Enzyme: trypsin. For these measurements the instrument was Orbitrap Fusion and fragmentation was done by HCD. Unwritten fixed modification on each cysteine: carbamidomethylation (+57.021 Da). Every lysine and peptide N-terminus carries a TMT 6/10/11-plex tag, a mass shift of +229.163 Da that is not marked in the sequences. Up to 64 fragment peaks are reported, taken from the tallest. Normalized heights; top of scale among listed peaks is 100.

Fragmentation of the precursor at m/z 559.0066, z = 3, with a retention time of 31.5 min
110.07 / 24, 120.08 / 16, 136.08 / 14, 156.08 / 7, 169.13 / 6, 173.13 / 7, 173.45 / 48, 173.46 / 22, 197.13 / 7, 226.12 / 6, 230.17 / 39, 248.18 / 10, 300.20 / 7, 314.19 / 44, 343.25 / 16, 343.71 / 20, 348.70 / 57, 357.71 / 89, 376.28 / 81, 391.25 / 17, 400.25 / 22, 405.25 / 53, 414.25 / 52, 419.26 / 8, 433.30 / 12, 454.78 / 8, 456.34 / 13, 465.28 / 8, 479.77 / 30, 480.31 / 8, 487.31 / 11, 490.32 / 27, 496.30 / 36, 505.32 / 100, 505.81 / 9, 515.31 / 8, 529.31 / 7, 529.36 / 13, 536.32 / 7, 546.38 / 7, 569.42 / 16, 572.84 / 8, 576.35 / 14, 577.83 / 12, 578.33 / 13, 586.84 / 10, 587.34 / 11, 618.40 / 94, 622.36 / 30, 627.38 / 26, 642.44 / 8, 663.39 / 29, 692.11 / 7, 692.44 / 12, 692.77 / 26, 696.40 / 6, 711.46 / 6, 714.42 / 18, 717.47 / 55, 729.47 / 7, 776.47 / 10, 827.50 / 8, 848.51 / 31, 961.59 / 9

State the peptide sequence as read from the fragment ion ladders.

For precursor m/z 559.0066 and charge 3+: neutral mass 1673.998 Da.

y series, read from the C-terminus, starting from water plus a proton (19.018):
y1 376.28: +357.26 = K(+229.16)
y2 505.32: +129.04 = E
y3 618.40: +113.08 = L/I
y4 717.47: +99.07 = V
y5 848.51: +131.04 = M
y6 961.59: +113.08 = L/I
What remains between the final y ion and the whole peptide (MH+)? 713.42 = a gap, left open

b ions in order from the N-terminus, measured from a proton (1.007):
b1 343.25: +342.24 = L/I with the terminal +229.16
b2 490.32: +147.07 = F
b3 627.38: +137.06 = H
b4 714.42: +87.04 = S
b5 827.50: +113.08 = L/I

LFHSLMVLEK is the matched peptide, and its calculated mass is 1673.994 Da. The masses do not tell L from I, so that choice is not read from the ladders.

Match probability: 99%
Matched peaks: immonium H 110.07, immonium F 120.08, tag ion 230.17, b3++ 314.19, b1 343.25, b4-H2O++ 348.70, b4++ 357.71, y1 376.28, b5-H2O++ 405.25, b5++ 414.25, b6++ 479.77, y2-H2O 487.31, b2 490.32, y2 505.32, b7++ 529.31, y3 618.40, b3 627.38, b4-H2O 696.40, b4 714.42, y4 717.47, b5 827.50, y5 848.51, y6 961.59